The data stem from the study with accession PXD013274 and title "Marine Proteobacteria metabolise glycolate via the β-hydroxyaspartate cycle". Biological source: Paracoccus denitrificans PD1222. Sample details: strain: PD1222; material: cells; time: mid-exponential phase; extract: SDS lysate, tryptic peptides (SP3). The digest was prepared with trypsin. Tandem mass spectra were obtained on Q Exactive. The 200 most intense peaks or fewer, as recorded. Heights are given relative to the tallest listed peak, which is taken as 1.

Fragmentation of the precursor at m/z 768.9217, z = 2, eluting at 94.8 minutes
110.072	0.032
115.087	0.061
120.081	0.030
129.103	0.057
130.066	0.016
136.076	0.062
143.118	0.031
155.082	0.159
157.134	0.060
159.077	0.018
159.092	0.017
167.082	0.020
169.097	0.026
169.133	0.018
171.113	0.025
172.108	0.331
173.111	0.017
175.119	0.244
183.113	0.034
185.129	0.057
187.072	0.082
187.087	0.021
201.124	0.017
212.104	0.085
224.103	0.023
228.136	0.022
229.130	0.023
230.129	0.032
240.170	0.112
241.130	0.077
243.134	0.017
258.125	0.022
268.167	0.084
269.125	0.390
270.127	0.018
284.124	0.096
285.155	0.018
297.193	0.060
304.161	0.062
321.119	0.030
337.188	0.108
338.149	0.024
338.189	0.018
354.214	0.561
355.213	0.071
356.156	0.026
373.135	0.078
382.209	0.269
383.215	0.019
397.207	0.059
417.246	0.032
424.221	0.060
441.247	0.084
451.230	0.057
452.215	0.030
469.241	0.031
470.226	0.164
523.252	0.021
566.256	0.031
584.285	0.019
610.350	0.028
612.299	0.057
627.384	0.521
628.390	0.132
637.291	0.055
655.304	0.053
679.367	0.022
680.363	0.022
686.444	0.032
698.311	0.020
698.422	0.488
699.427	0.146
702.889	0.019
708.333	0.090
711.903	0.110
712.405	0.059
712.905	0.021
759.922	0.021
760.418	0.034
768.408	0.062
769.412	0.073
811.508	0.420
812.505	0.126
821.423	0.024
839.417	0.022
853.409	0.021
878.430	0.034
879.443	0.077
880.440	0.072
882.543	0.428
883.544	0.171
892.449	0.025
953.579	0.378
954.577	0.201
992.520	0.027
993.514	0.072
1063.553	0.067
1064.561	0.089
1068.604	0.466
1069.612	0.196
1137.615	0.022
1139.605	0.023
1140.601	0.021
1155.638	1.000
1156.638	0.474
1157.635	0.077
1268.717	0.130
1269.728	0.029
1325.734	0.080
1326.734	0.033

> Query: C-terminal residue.
Arginine, written R.

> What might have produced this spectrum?
1) GGPGLSDAALAPLLER (prob. 0.99)

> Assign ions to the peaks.
y1 (175.119), y2 (304.161), y3 (417.246), y5 (627.384), y6 (698.422), y7 (811.508), y8 (882.543), y9 (953.579), y10 (1068.604), y11 (1155.638), y12 (1268.717), y13 (1325.734), y14²⁺ (711.903), b3 (212.104), b4 (269.125), b5 (382.209), b6 (469.241), b8 (655.304), b10 (839.417), y5-NH3 (610.350), y11-H2O (1137.615), y14-H2O²⁺ (702.889), b6-H2O (451.230), b7-H2O (566.256), b8-H2O (637.291), b9-H2O (708.333), b10-H2O (821.423), b11-H2O (892.449), a4 (241.130), a5 (354.214), a6 (441.247), precursor-H2O²⁺ (759.922), precursor-NH3²⁺ (760.418), internal-GL-CO (143.118), internal-GP (155.082), internal-AL-CO (157.134), internal-DA-CO (159.077), internal-AP (169.097), internal-GL (171.113), internal-LS-H2O (183.113), internal-AL (185.129), internal-DA (187.072), internal-LS (201.124), internal-LE (243.134), internal-PGL (268.167), internal-PGLSD (470.226), b4 13C (270.127), b5 13C (383.215), y5 13C (628.390), y6 13C (699.427), y14²⁺ 13C (712.405), y14²⁺ 13C2 (712.905), y7 13C (812.505), y8 13C (883.544), y9 13C (954.577), y10 13C (1069.612), y11 13C (1156.638), y11 13C2 (1157.635), y12 13C (1269.728), y13 13C (1326.734)

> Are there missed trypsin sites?
None were missed.

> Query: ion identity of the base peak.
Assignment for m/z 1155.638: y11, i.e. the last 11 residues (SDAALAPLLER), charge 1+.

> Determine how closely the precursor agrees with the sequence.
By calculation the m/z is 768.9227, which means an error of -1.2 ppm.

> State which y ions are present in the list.
y1, y2, y3, y5, y6, y7, y8, y9, y10, y11, y12, y13 and y14.